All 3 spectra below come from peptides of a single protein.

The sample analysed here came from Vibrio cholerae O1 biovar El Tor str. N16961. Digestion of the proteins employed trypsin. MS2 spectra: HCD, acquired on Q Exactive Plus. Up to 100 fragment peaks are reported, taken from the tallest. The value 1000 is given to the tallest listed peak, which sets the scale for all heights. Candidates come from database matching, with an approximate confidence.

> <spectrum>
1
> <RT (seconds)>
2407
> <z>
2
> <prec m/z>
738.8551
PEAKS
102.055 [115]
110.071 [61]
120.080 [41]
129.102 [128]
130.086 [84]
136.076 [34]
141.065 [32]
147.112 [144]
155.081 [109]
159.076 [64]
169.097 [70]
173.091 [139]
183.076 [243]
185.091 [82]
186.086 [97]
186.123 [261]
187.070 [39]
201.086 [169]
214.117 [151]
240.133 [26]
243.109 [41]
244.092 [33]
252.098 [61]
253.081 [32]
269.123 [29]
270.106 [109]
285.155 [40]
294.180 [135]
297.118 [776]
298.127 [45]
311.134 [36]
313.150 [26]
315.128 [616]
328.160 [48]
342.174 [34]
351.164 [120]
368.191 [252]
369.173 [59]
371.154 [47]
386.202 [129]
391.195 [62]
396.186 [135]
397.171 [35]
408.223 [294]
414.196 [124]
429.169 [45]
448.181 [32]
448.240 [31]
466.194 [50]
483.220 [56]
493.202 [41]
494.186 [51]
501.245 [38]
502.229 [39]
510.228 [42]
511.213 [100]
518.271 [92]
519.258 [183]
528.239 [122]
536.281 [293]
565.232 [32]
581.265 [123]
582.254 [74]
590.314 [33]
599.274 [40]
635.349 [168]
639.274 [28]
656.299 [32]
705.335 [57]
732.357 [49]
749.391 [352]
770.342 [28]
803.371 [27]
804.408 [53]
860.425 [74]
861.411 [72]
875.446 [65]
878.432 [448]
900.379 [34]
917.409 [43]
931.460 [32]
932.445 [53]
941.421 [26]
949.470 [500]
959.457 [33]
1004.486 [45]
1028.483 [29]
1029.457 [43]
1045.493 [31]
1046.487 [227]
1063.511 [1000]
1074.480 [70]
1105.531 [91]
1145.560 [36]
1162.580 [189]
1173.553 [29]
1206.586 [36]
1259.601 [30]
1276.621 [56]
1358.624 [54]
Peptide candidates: {"EANVNAENVQNFK": "99%"}
Peak labels:
102.055 → a_1
120.080 → imm F
129.102 → y_1-H2O
130.086 → y_1-NH3
147.112 → y_1
173.091 → a_2
183.076 → b_2-H2O
186.086 → internal AN
186.123 → internal NV-CO
201.086 → b_2
214.117 → internal NV
243.109 → internal QN
244.092 → internal EN
285.155 → internal ANV
294.180 → y_2
297.118 → b_3-H2O
315.128 → b_3
328.160 → internal NVN
342.174 → internal NVQ
386.202 → a_4
391.195 → y_3-NH3
396.186 → b_4-H2O
397.171 → b_4-NH3
408.223 → y_3
414.196 → b_4
429.169 → internal NAEN
510.228 → b_5-H2O
511.213 → b_5-NH3
518.271 → y_4-H2O
519.258 → y_4-NH3
528.239 → b_5
536.281 → y_4
581.265 → b_6-H2O
582.254 → b_6-NH3
599.274 → b_6
635.349 → y_5
749.391 → y_6
860.425 → y_7-H2O
861.411 → y_7-NH3
878.432 → y_7
931.460 → y_8-H2O
932.445 → y_8-NH3
941.421 → b_9
949.470 → y_8
1045.493 → y_9-H2O
1046.487 → y_9-NH3
1063.511 → y_9
1145.560 → y_10-NH3
1162.580 → y_10
1259.601 → y_11-NH3
1276.621 → y_11

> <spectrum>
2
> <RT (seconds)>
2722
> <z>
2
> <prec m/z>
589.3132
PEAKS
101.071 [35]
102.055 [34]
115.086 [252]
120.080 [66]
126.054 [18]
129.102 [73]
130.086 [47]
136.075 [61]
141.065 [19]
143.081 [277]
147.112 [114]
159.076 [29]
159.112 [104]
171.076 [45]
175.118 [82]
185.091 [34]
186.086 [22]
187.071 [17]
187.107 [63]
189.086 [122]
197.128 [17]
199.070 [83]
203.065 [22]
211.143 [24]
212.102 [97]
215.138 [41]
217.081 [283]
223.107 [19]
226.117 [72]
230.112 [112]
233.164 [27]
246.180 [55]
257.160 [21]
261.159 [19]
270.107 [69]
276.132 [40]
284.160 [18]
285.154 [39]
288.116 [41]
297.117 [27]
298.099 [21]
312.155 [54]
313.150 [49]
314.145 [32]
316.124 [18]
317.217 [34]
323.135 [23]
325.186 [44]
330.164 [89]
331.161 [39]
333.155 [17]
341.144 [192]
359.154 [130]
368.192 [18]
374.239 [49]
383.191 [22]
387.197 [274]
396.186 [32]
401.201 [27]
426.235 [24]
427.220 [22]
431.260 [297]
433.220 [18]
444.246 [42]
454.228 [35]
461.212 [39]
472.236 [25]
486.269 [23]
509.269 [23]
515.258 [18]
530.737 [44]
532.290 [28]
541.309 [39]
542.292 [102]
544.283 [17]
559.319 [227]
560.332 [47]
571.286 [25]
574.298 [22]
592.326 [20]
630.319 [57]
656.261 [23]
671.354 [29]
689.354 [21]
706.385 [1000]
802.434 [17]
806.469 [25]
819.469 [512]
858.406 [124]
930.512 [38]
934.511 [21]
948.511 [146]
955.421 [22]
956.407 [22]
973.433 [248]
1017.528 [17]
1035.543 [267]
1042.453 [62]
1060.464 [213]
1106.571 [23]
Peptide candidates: {"AASEIFQGGAVK": "99%"}
Peak labels:
101.071 → imm Q
102.055 → imm E
115.086 → a_2
120.080 → imm F
129.102 → y_1-H2O
130.086 → y_1-NH3
141.065 → internal AS-H2O
143.081 → b_2
147.112 → y_1
159.076 → internal AS
186.086 → internal QG
189.086 → internal SE-CO
199.070 → internal SE-H2O
212.102 → b_3-H2O
217.081 → internal SE
230.112 → b_3
233.164 → internal IF-CO
246.180 → y_2
261.159 → internal IF
270.107 → internal ASE-H2O
276.132 → internal FQ
285.154 → internal GGAV
288.116 → internal ASE
312.155 → internal SEI-H2O
314.145 → internal QGGA
317.217 → y_3
330.164 → internal SEI
331.161 → a_4
333.155 → internal FQG
341.144 → b_4-H2O
359.154 → b_4
374.239 → y_4
401.201 → internal ASEI
431.260 → y_5
444.246 → a_5
454.228 → b_5-H2O
472.236 → b_5
509.269 → y_10-H2O++
542.292 → y_6-NH3
559.319 → y_6
689.354 → y_7-NH3
706.385 → y_7
819.469 → y_8
948.511 → y_9
1017.528 → y_10-H2O
1035.543 → y_10
1106.571 → y_11

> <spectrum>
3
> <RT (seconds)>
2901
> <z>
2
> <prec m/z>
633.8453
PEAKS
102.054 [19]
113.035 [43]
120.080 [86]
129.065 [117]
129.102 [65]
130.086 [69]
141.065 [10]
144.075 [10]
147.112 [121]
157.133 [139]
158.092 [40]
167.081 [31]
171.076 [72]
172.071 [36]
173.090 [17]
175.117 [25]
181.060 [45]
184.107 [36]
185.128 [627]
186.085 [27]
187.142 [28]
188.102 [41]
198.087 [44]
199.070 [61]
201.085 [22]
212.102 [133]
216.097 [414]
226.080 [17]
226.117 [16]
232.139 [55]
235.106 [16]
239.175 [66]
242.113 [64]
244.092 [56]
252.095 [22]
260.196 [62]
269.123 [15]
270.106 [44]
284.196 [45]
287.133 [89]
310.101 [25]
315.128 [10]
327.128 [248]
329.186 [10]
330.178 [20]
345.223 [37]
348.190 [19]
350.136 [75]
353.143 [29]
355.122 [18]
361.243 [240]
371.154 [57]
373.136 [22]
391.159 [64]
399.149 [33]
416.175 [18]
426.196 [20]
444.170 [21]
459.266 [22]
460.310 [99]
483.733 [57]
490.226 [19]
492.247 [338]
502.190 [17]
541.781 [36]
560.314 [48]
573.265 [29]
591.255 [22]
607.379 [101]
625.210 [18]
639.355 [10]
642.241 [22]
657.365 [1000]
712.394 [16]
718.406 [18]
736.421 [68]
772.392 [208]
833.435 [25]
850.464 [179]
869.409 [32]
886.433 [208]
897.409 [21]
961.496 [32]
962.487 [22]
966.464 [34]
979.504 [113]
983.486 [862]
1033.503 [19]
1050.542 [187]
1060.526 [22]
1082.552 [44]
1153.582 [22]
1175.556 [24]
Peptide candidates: {"IAVPNDPTNLGR": "99%"}
Peak labels:
157.133 → a_2
158.092 → y_1-NH3
175.117 → y_1
184.107 → internal PN-CO
185.128 → b_2
188.102 → internal TN-CO
198.087 → internal TN-H2O
212.102 → internal PN
216.097 → internal TN
232.139 → y_2
284.196 → b_3
327.128 → internal PND
329.186 → y_6++
345.223 → y_3
426.196 → internal VPND
459.266 → y_4
483.733 → y_9-NH3++
492.247 → y_9++
541.781 → y_10++
560.314 → y_5
639.355 → y_6-H2O
657.365 → y_6
772.392 → y_7
869.409 → y_8-NH3
886.433 → y_8
966.464 → y_9-NH3
983.486 → y_9
1082.552 → y_10
1153.582 → y_11

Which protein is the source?
Probable D-methionine-binding lipoprotein MetQ (metQ, Q9KTJ7).

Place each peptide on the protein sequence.
IAVPNDPTNLGR (133-144), EANVNAENVQNFK (233-245), AASEIFQGGAVK (256-267).

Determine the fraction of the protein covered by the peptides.
14% coverage, from 37 of 269 residues.